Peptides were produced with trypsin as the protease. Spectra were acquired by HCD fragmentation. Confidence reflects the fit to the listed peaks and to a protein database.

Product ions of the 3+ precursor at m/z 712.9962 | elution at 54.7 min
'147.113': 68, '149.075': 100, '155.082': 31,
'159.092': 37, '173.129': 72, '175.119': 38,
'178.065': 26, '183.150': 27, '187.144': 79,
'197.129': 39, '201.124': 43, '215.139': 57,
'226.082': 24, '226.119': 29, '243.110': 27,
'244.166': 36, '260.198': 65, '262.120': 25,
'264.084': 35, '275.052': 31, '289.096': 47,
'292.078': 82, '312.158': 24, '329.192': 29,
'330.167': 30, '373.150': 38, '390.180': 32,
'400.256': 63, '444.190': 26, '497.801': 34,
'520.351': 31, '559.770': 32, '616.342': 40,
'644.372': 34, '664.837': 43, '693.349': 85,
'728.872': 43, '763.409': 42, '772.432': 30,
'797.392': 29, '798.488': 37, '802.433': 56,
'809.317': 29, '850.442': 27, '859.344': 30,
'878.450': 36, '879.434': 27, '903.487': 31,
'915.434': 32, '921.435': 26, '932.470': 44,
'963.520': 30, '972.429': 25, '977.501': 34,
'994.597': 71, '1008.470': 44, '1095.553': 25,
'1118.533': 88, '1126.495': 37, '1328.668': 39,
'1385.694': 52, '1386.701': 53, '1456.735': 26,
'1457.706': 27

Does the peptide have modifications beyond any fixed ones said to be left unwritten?
Yes, record carbamidomethylation on C2 and carbamidomethylation on C12.

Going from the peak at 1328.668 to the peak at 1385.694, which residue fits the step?
The difference is 57.026, which corresponds to glycine (G), residue mass 57.021.

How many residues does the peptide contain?
Number of residues: 18.

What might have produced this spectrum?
{"MC[Carbamidomethyl]QNFAGPLGEC[Carbamidomethyl]HDFIIK": "99%"}

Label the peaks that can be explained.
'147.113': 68 y1, '149.075': 100 n/a, '155.082': 31 n/a,
'159.092': 37 n/a, '173.129': 72 n/a, '175.119': 38 n/a,
'178.065': 26 n/a, '183.150': 27 n/a, '187.144': 79 y3 2+,
'197.129': 39 n/a, '201.124': 43 n/a, '215.139': 57 n/a,
'226.082': 24 n/a, '226.119': 29 internal AGP, '243.110': 27 n/a,
'244.166': 36 n/a, '260.198': 65 y2, '262.120': 25 n/a,
'264.084': 35 a2, '275.052': 31 n/a, '289.096': 47 n/a,
'292.078': 82 b2, '312.158': 24 n/a, '329.192': 29 n/a,
'330.167': 30 n/a, '373.150': 38 n/a, '390.180': 32 internal QNF,
'400.256': 63 n/a, '444.190': 26 n/a, '497.801': 34 n/a,
'520.351': 31 y4, '559.770': 32 y9 2+, '616.342': 40 n/a,
'644.372': 34 n/a, '664.837': 43 y11 2+, '693.349': 85 y12 2+,
'728.872': 43 y13 2+, '763.409': 42 n/a, '772.432': 30 y6,
'797.392': 29 n/a, '798.488': 37 n/a, '802.433': 56 n/a,
'809.317': 29 b7, '850.442': 27 n/a, '859.344': 30 n/a,
'878.450': 36 n/a, '879.434': 27 n/a, '903.487': 31 n/a,
'915.434': 32 y7-NH3, '921.435': 26 n/a, '932.470': 44 y7,
'963.520': 30 n/a, '972.429': 25 n/a, '977.501': 34 n/a,
'994.597': 71 n/a, '1008.470': 44 n/a, '1095.553': 25 n/a,
'1118.533': 88 y9, '1126.495': 37 n/a, '1328.668': 39 y11,
'1385.694': 52 y12, '1386.701': 53 y12 iso1, '1456.735': 26 y13,
'1457.706': 27 n/a

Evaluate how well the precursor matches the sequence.
Taking 712.9936 as the calculated m/z, the error equals +3.6 ppm.

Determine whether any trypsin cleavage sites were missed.
Missed cleavages: none.

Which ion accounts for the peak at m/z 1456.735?
The peak at m/z 1456.735 comes from y13, that is, the last 13 residues (AGPLGECHDFIIK), charge 1+.

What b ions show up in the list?
b2 and b7.